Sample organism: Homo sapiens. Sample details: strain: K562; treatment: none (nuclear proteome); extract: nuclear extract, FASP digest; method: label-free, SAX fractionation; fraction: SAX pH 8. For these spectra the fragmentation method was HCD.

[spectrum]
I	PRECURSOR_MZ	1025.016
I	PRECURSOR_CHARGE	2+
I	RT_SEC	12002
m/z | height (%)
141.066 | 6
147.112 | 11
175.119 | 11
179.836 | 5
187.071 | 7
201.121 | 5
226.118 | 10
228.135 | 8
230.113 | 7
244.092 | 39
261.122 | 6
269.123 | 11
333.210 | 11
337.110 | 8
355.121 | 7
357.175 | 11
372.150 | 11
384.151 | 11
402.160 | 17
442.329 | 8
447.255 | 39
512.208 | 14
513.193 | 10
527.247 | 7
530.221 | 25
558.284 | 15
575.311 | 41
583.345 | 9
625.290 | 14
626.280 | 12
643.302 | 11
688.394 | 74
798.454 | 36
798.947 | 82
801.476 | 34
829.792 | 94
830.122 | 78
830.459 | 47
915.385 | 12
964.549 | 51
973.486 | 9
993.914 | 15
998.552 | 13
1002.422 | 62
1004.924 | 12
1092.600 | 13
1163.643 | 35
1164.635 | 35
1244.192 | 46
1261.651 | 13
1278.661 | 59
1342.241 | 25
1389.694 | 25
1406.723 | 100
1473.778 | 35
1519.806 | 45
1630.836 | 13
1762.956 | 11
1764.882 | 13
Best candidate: GTQDQIQN[+0.9840]AQYLLQNSVK (prob. 0.98)
Modified residues: deamidation on N8; Chemical formula: C87H141N25O32; Bond coverage: 13 of 17; Observed mass: 2048.017 Da; Order not fixed by the main ion series: G1-D4, S16-V17
Labelled peaks: {"141.066": "b2-H2O", "147.112": "y1", "187.071": "internal-N[+0.9840]A", "230.113": "internal-TQ", "244.092": "internal-QD", "269.123": "b3-H2O", "333.210": "y3", "357.175": "internal-DQI", "372.150": "internal-QDQ", "384.151": "b4-H2O", "402.160": "b4", "447.255": "y4", "512.208": "b5-H2O", "513.193": "b5-NH3", "530.221": "b5", "558.284": "y5-NH3", "575.311": "y5", "625.290": "b6-H2O", "626.280": "b6-NH3", "643.302": "b6", "688.394": "y6", "801.476": "y7", "964.549": "y8", "1092.600": "y9", "1163.643": "y10", "1261.651": "y11-NH3", "1278.661": "y11", "1389.694": "y12-NH3", "1406.723": "y12", "1519.806": "y13", "1630.836": "y14-NH3"}